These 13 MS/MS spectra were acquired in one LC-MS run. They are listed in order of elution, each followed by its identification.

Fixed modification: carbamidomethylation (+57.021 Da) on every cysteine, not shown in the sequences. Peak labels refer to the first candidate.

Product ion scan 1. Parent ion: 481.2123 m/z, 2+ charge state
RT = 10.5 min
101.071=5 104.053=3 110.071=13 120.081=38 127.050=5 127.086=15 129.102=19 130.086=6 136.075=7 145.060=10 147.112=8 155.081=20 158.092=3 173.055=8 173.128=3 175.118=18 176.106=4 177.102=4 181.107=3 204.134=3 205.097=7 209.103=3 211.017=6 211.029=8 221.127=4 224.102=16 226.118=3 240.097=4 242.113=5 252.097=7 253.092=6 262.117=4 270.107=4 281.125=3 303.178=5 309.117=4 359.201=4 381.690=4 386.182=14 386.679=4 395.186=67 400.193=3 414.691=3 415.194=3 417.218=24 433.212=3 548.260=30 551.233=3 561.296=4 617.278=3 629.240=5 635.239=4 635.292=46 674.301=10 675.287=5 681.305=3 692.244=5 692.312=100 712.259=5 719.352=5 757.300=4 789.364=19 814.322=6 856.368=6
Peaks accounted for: 175.118 y1 | 303.178 y2 | 417.218 y3 | 548.260 y4 | 635.292 y5 | 692.312 y6 | 789.364 y7 | 395.186 y7^2 | 173.055 b2 | 270.107 b3 | 158.092 y1-NH3 | 400.193 y3-NH3 | 617.278 y5-H2O | 674.301 y6-H2O | 675.287 y6-NH3 | 386.182 y7-H2O^2 | 414.691 y8-H2O^2 | 252.097 b3-H2O | 309.117 b4-H2O | 145.060 a2 | 242.113 a3 | 127.086 int. GP-CO | 155.081 int. GP | 101.071 immonium Q | 104.053 immonium M
Candidates, best first:
1. DGPGSMNQR (0.99)
Modifications: none
Chemical formula: C36H60N14O15S
Measured neutral mass: 960.410 Da
Order not shown by the fragments: D1-G2

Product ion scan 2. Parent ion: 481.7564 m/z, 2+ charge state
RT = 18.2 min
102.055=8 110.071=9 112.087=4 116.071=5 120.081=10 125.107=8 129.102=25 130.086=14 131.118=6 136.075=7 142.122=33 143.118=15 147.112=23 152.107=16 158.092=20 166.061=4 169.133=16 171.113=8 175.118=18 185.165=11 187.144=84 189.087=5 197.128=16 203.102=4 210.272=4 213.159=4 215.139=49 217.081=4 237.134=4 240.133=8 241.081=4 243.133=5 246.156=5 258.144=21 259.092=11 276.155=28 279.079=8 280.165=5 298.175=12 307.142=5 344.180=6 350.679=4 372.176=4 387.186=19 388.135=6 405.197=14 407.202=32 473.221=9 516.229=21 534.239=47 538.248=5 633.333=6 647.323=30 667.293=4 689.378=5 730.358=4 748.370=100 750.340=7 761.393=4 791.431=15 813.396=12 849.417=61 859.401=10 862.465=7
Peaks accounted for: 147.112 y1 | 276.155 y2 | 405.197 y3 | 534.239 y4 | 647.323 y5 | 748.370 y6 | 849.417 y7 | 215.139 b2 | 129.102 y1-H2O | 130.086 y1-NH3 | 258.144 y2-H2O | 387.186 y3-H2O | 516.229 y4-H2O | 730.358 y6-H2O | 197.128 b2-H2O | 298.175 b3-H2O | 187.144 a2 | 203.102 int. TT | 241.081 int. EE-H2O | 243.133 int. IE | 259.092 int. EE | 344.180 int. TIE | 372.176 int. IEE | 388.135 int. EEE | 473.221 int. TIEE | 102.055 immonium E
Candidates, best first:
1. LTTIEEEK (0.90)
Modifications: none
Chemical formula: C41H71N9O17
Measured neutral mass: 961.498 Da
Order not shown by the fragments: none

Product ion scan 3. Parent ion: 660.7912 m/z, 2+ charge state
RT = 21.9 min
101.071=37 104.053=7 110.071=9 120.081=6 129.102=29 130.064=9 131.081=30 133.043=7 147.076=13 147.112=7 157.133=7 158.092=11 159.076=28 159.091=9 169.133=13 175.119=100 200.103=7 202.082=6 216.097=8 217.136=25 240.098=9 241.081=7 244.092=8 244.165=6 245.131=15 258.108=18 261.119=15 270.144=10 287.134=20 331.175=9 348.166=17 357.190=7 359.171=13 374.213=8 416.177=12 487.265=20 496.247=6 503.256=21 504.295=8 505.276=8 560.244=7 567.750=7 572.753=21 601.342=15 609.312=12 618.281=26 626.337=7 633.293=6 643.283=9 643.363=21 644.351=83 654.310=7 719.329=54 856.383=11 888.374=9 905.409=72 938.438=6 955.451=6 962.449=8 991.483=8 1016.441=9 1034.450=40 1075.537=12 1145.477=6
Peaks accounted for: 175.119 y1 | 374.213 y3 | 503.256 y4 | 618.281 y5 | 719.329 y6 | 905.409 y7 | 1034.450 y8 | 159.076 b2 | 287.134 b3 | 416.177 b4 | 158.092 y1-NH3 | 357.190 y3-NH3 | 888.374 y7-NH3 | 1016.441 y8-H2O | 1145.477 y9-NH3 | 572.753 y9-H2O^2 | 131.081 a2 | 200.103 int. AQ | 240.098 int. QE-H2O | 258.108 int. QE | 101.071 immonium Q | 159.091 immonium W
Candidates, best first:
1. SAQEWTDEQAR (0.90)
Modifications: none
Chemical formula: C54H81N17O22
Measured neutral mass: 1319.568 Da
Order not shown by the fragments: S1-A2, Q9-A10

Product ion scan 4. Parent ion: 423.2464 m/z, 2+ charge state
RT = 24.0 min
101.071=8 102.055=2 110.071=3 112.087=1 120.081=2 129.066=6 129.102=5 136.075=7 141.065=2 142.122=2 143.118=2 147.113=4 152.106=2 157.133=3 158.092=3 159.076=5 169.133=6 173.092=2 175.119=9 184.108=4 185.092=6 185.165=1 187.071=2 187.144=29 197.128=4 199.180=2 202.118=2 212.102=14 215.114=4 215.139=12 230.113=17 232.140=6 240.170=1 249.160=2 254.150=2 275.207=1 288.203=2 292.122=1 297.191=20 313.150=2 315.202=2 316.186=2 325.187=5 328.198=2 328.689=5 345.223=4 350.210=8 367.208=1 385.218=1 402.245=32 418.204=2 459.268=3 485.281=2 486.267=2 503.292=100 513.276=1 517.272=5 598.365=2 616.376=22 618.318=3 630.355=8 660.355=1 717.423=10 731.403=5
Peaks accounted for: 175.119 y1 | 232.140 y2 | 345.223 y3 | 402.245 y4 | 503.292 y5 | 616.376 y6 | 717.423 y7 | 129.066 b2 | 230.113 b3 | 158.092 y1-NH3 | 215.114 y2-NH3 | 328.198 y3-NH3 | 385.218 y4-NH3 | 485.281 y5-H2O | 486.267 y5-NH3 | 598.365 y6-H2O | 350.210 y7-H2O^2 | 212.102 b3-H2O | 325.187 b4-H2O | 101.071 a2 | 202.118 a3 | 141.065 int. TG-H2O | 159.076 int. TG | 173.092 int. AT | 187.144 int. TI-CO | 197.128 int. TI-H2O | 215.139 int. TI | 316.186 int. TIT | 112.087 immonium R-NH3
Candidates, best first:
1. GATITGIGR (0.99)
Modifications: none
Chemical formula: C35H64N12O12
Measured neutral mass: 844.478 Da
Order not shown by the fragments: G1-A2

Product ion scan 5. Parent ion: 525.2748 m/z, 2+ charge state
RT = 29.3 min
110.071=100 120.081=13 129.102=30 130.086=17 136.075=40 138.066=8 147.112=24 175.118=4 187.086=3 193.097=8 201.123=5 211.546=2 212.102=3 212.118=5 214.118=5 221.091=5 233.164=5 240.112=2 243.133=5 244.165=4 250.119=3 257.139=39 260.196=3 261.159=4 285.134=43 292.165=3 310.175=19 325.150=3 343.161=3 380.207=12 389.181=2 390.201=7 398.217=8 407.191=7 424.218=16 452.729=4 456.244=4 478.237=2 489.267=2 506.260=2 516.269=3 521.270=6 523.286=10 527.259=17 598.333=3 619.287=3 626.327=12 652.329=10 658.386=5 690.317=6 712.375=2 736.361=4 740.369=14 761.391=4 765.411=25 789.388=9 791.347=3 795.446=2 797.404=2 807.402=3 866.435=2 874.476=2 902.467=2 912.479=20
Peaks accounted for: 147.112 y1 | 310.175 y2 | 424.218 y3 | 523.286 y4 | 652.329 y5 | 765.411 y6 | 912.479 y7 | 285.134 b2 | 398.217 b3 | 527.259 b4 | 626.327 b5 | 740.369 b6 | 129.102 y1-H2O | 130.086 y1-NH3 | 292.165 y2-H2O | 407.191 y3-NH3 | 506.260 y4-NH3 | 380.207 b3-H2O | 257.139 a2 | 598.333 a5 | 712.375 a6 | 516.269 prec-H2O^2 | 214.118 int. VN | 233.164 int. FI-CO | 243.133 int. IE | 261.159 int. FI | 325.150 int. EVN-H2O | 343.161 int. EVN | 390.201 int. FIE | 456.244 int. IEVN | 489.267 int. FIEV | 110.071 immonium H | 120.081 immonium F | 136.075 immonium Y
Candidates, best first:
1. HFIEVNYK (0.99)
Modifications: none
Chemical formula: C50H72N12O13
Measured neutral mass: 1048.535 Da
Order not shown by the fragments: none

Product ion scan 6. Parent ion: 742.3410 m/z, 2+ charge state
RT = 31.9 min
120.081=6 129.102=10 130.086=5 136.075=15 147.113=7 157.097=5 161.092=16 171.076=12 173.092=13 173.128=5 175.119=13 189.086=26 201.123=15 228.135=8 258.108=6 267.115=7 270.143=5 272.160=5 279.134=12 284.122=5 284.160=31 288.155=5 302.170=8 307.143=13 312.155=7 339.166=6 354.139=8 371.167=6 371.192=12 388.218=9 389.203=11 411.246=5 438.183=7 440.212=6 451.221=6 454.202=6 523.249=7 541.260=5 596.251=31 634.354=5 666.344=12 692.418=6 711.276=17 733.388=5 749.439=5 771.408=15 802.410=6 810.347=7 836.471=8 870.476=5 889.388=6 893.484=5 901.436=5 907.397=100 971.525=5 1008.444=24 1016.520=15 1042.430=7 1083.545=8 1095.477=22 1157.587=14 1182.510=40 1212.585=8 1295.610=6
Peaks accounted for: 147.113 y1 | 307.143 y2 | 438.183 y3 | 596.251 y5 | 711.276 y6 | 810.347 y7 | 907.397 y8 | 454.202 y8^2 | 1008.444 y9 | 1095.477 y10 | 1182.510 y11 | 189.086 b2 | 302.170 b3 | 389.203 b4 | 129.102 y1-H2O | 130.086 y1-NH3 | 889.388 y8-H2O | 171.076 b2-H2O | 284.160 b3-H2O | 371.192 b4-H2O | 161.092 a2 | 173.128 int. SL-CO | 201.123 int. SL | 270.143 int. SLS-H2O | 288.155 int. SLS | 312.155 int. PVD
Candidates, best first:
1. TSLSSTPVDGTMCK (0.99)
Modifications: only the fixed ones
Chemical formula: C59H102N16O24S2
Measured neutral mass: 1482.667 Da
Order not shown by the fragments: T1-S2, G10-T11

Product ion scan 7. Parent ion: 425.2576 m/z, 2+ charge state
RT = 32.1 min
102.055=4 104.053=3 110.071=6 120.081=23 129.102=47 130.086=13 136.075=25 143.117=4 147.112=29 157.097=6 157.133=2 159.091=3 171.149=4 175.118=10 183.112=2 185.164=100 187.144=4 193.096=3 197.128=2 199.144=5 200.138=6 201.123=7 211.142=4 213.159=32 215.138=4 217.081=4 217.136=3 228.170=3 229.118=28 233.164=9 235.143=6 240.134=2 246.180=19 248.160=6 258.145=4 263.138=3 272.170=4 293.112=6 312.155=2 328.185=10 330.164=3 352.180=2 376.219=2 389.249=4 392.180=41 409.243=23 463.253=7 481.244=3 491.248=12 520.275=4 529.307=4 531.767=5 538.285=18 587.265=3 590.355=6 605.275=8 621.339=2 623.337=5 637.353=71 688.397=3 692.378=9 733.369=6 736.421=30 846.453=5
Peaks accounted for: 147.112 y1 | 246.180 y2 | 409.243 y3 | 538.285 y4 | 637.353 y5 | 736.421 y6 | 213.159 b2 | 129.102 y1-H2O | 130.086 y1-NH3 | 228.170 y2-H2O | 520.275 y4-H2O | 185.164 a2 | 171.149 int. VV-CO | 199.144 int. VV | 201.123 int. VE-CO | 229.118 int. VE | 235.143 int. YV-CO | 263.138 int. YV | 293.112 int. EY | 328.185 int. VVE | 392.180 int. VEY | 491.248 int. VVEY | 102.055 immonium E | 136.075 immonium Y
Candidates, best first:
1. IVVEYVK (0.99)
Modifications: none
Chemical formula: C41H68N8O11
Measured neutral mass: 848.501 Da
Order not shown by the fragments: none

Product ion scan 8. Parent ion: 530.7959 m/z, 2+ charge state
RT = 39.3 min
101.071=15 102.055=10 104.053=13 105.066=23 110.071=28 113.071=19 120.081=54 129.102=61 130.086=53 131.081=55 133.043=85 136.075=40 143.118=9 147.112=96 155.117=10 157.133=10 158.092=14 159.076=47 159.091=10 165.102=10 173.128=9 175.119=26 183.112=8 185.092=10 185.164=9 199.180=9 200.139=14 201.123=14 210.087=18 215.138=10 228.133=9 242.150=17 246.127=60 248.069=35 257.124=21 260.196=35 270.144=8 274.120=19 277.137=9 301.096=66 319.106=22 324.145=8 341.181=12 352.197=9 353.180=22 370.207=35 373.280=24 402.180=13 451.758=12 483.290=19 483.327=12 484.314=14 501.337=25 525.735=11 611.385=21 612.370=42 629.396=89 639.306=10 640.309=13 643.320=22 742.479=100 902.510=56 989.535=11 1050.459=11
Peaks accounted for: 147.112 y1 | 260.196 y2 | 373.280 y3 | 501.337 y4 | 629.396 y5 | 742.479 y6 | 902.510 y7 | 451.758 y7^2 | 989.535 y8 | 159.076 b2 | 319.106 b3 | 129.102 y1-H2O | 130.086 y1-NH3 | 483.327 y4-H2O | 484.314 y4-NH3 | 612.370 y5-NH3 | 301.096 b3-H2O | 131.081 a2 | 242.150 int. IQ | 246.127 int. CI-CO | 248.069 int. SC | 257.124 int. QQ | 274.120 int. CI | 370.207 int. IQQ | 402.180 int. CIQ | 483.290 int. IQQL | 101.071 immonium Q | 133.043 immonium C(cam)
Candidates, best first:
1. ASCIQQLIK (0.99)
Modifications: only the fixed ones
Chemical formula: C45H81N13O14S
Measured neutral mass: 1059.577 Da
Order not shown by the fragments: none

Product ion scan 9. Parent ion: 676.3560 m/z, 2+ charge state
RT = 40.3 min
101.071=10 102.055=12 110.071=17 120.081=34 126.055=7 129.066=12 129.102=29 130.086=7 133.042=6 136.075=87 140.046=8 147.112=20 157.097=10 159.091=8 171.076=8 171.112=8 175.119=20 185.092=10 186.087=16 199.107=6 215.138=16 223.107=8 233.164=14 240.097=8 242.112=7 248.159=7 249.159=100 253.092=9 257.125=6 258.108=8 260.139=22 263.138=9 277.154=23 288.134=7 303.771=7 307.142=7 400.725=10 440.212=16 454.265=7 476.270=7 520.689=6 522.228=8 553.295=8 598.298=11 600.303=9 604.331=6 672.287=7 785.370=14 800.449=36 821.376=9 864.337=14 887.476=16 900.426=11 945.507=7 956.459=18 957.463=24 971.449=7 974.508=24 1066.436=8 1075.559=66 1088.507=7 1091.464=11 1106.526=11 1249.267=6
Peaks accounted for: 147.112 y1 | 248.159 y2 | 476.270 y4 | 604.331 y5 | 800.449 y7 | 400.725 y7^2 | 887.476 y8 | 974.508 y9 | 1075.559 y10 | 277.154 b2 | 129.102 y1-H2O | 130.086 y1-NH3 | 249.159 a2 | 157.097 int. SP-CO | 185.092 int. SP | 215.138 int. IT | 440.212 int. PVQD | 553.295 int. PVQDI | 101.071 immonium Q | 136.075 immonium Y
Candidates, best first:
1. YITSSPVQDITK (0.99)
Modifications: none
Chemical formula: C60H98N14O21
Measured neutral mass: 1350.697 Da
Order not shown by the fragments: Y1-I2, P6-V7, D9-I10

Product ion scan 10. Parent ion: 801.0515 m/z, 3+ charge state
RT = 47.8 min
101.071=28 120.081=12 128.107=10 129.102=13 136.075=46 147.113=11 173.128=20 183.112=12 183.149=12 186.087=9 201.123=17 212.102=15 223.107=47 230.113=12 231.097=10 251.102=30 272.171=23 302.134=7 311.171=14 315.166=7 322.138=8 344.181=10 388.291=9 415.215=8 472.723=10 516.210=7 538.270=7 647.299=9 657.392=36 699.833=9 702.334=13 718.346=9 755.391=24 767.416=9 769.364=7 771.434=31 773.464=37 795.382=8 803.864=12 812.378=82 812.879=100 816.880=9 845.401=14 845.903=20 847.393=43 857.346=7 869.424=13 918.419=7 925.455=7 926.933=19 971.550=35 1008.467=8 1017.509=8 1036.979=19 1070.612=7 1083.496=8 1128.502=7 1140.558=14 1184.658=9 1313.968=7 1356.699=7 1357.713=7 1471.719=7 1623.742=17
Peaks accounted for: 147.113 y1 | 388.291 y3 | 657.392 y6 | 771.434 y7 | 971.550 y9 | 1070.612 y10 | 1184.658 y11 | 1356.699 y13 | 1471.719 y14 | 1008.467 y18^2 | 1036.979 y19^2 | 201.123 b2 | 129.102 y1-H2O | 183.112 b2-H2O | 311.171 b3-H2O | 173.128 a2 | 315.166 int. SIN | 101.071 immonium Q | 120.081 immonium F | 136.075 immonium Y | 1357.713 y13 13C
Candidates, best first:
1. VTQGFYSM(+15.99)DGDNVSINPGDKLK (0.99)
Modifications: oxidation on M8
Chemical formula: C103H161N27O37S
Measured neutral mass: 2400.133 Da
Order not shown by the fragments: V1-T2, F5-M8, G10-D11, S14-I15, P17-D19, K20-L21

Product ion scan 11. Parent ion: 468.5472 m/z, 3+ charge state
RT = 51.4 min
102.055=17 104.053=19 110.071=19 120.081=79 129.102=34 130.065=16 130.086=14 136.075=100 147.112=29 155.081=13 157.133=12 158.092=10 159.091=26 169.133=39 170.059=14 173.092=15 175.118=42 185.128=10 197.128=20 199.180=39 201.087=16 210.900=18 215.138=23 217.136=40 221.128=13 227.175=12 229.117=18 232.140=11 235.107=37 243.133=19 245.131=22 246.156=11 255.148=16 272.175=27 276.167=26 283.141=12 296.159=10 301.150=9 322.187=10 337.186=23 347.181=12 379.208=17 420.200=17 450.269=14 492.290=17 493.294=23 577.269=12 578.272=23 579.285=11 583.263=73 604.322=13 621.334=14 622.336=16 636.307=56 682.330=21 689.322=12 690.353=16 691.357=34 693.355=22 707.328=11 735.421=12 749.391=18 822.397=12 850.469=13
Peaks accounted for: 175.118 y1 | 420.200 y3 | 583.263 y4 | 682.330 y5 | 301.150 b3 | 158.092 y1-NH3 | 283.141 b3-H2O | 102.055 immonium E | 104.053 immonium M | 136.075 immonium Y
Candidates, best first:
1. NSVEEYVYNMR (0.99)
Modifications: none
Chemical formula: C60H90N16O21S
Measured neutral mass: 1402.620 Da
Order not shown by the fragments: N1-V3, E4-Y6, N9-M10

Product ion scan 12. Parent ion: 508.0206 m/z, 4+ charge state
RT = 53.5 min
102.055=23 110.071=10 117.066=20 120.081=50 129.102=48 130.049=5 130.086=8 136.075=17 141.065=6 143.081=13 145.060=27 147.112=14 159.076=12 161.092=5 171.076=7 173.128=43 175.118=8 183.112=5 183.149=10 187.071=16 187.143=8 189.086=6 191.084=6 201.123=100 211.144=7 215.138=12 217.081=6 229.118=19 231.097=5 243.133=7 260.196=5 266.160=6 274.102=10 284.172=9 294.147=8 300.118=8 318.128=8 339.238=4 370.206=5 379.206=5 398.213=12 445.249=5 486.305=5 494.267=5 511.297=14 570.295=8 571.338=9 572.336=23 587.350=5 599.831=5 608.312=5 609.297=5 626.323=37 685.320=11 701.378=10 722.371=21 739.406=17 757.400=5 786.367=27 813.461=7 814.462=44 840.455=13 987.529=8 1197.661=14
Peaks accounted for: 147.112 y1 | 284.172 y2 | 398.213 y3 | 511.297 y4 | 626.323 y5 | 739.406 y6 | 370.206 y6^2 | 840.455 y7 | 987.529 y8 | 494.267 y8^2 | 1197.661 y10 | 145.060 b2 | 274.102 b3 | 129.102 y1-H2O | 130.086 y1-NH3 | 266.160 y2-H2O | 608.312 y5-H2O | 609.297 y5-NH3 | 117.066 a2 | 300.118 int. EST-H2O | 318.128 int. EST | 339.238 int. IKP | 486.305 int. KPLF | 102.055 immonium E | 110.071 immonium H | 120.081 immonium F
Candidates, best first:
1. SGESTEIKPLFTLDINHK (0.99)
Modifications: none
Chemical formula: C90H145N23O30
Measured neutral mass: 2028.053 Da
Order not shown by the fragments: S1-G2, S4-K8, P9-L10

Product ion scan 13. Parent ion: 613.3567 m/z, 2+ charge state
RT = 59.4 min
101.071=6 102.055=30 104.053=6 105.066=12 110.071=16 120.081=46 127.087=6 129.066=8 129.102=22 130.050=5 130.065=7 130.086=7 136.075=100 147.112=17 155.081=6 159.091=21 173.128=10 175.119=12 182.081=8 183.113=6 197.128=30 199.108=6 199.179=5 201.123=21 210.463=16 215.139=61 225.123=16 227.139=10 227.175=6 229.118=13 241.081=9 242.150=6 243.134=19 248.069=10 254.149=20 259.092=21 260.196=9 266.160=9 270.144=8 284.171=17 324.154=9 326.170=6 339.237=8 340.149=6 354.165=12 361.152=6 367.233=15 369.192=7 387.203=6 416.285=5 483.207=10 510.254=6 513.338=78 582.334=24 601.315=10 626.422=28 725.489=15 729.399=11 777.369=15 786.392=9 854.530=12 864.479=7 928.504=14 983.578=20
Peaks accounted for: 147.112 y1 | 260.196 y2 | 416.285 y4 | 513.338 y5 | 626.422 y6 | 725.489 y7 | 854.530 y8 | 983.578 y9 | 243.134 b2 | 129.102 y1-H2O | 130.086 y1-NH3 | 225.123 b2-H2O | 354.165 b3-H2O | 483.207 b4-H2O | 102.055 a1 | 215.139 a2 | 254.149 int. PGV | 367.233 int. VLPG
Candidates, best first:
1. EIEEVLPGVLK (0.99)
Modifications: none
Chemical formula: C56H96N12O18
Measured neutral mass: 1224.699 Da
Order not shown by the fragments: E1-I2, G8-V9

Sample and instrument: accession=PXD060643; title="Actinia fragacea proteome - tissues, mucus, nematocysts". The sample was sourced from Actinia fragacea. Experimental condition: material: nematocysts; extract: SDT buffer protein extract, trypsin digest. Protease: trypsin. MS instrument: Q Exactive HF.